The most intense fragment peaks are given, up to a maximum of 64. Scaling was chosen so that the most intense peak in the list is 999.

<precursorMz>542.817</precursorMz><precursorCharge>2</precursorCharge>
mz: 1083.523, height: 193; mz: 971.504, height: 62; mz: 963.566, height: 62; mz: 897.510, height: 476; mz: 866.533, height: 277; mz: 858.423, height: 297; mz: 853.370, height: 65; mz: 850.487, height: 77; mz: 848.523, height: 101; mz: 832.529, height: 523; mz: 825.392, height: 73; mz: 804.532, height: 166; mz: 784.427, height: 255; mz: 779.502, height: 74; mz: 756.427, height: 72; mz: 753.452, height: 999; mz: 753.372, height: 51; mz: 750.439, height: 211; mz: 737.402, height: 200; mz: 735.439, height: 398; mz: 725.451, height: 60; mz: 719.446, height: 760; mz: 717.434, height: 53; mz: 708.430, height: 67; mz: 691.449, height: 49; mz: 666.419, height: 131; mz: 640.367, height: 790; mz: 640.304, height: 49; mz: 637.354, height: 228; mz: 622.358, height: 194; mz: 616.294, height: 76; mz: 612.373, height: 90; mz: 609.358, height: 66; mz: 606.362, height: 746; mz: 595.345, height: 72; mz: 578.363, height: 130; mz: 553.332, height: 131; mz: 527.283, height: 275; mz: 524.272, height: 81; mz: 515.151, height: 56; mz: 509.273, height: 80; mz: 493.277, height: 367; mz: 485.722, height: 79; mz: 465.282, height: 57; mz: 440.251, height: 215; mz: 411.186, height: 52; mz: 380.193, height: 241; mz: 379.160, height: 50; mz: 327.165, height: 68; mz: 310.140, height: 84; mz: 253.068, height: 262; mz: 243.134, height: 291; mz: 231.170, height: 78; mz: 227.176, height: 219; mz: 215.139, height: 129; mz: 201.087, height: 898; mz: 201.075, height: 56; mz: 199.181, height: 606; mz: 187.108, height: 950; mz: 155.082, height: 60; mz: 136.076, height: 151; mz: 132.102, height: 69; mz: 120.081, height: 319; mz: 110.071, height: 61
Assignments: y2-H2O (201.087); int. PGTA (327.165); int. PGTAL (440.251); b6-H2O (509.273); b6 (527.283); int. PGTALI (553.332); a7 (612.373); b7-H2O (622.358); b7 (640.367); a8 (725.451); b8-H2O (735.439); b8 (753.452); b9-H2O (848.523); b9 (866.533)
Plausible peptides: {"SPGTALILLEA": 0.90}
Mods: none
Explained intensity: 32%
Protein match: Plectin (PLEC, Q15149)
Species: Homo sapiens
Neutral mass: 1083.619 Da
Residues the ladder does not order: S1-L6, E10-A11

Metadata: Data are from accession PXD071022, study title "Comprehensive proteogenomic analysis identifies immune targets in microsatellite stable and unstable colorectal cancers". Material from Homo sapiens was analysed. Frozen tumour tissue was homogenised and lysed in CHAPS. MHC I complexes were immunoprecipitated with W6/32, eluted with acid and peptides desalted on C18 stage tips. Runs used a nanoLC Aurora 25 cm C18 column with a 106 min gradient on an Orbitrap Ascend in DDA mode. Conditions of this sample: material: primary tumor tissue (large intestine); clinical group: mucinous adenocarcinoma; extract: HLA class I peptides (W6/32 immunoprecipitation). The spectra come from peptides that were not subjected to protease digestion. Run on Orbitrap Ascend.